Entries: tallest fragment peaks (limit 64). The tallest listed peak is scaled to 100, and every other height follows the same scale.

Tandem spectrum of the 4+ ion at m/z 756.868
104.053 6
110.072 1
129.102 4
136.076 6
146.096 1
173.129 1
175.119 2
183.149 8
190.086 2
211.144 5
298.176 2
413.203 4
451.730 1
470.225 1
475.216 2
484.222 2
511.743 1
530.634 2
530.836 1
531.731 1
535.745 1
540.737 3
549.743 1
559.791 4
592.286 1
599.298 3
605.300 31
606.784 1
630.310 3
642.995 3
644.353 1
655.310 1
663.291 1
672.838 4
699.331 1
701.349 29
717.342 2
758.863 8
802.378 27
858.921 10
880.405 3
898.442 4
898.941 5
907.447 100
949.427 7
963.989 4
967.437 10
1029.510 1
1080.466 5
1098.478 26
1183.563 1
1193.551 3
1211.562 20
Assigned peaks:
175.12,y1 +R
644.35,y5
559.79,y10(2+)
672.84,y12(2+) +PE
701.35,y13(2+) +G
758.86,y14(2+) +D
802.38,y15(2+) +S
858.92,y16(2+) +L
907.45,y17(2+) +P
605.30,y17(3+)
963.99,y18(2+) +L
643.00,y18(3+)
1029.51,y19(2+) +M
630.31,b6
717.34,b7 +S
880.41,b8 +Y
967.44,b9 +S
484.22,b9(2+)
1098.48,b10 +M
549.74,b10(2+)
1211.56,b11 +L
898.44,y17-H2O(2+)
898.94,y17-NH3(2+)
699.33,b7-H2O
949.43,b9-H2O
475.22,b9-H2O(2+)
1080.47,b10-H2O
540.74,b10-H2O(2+)
1193.55,b11-H2O
1183.56,a11
183.15,int LP-CO
211.14,int LP
298.18,int PLS
413.20,int PLSD
470.23,int PLSDG
104.05,immonium M
136.08,immonium Y
Best match: KDGESLSYSMLPLSDGPEGSSSRPQMIR, 0.99
Calculated mass: 3023.4328 Da
Bond coverage: 14 of 27
Species: Homo sapiens
Observed mass: 3023.443 Da
Order not fixed by the main ion series: K1-L6, P17-E18, G19-R23, P24-I27

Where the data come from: Taxonomy: Homo sapiens. Sample conditions: strain: U2OS; material: cells; extract: SUMO-modified peptides enriched; method: Q Exactive HF, fractionated; fraction: fraction 4. Digested with trypsin. The fragments were produced by HCD.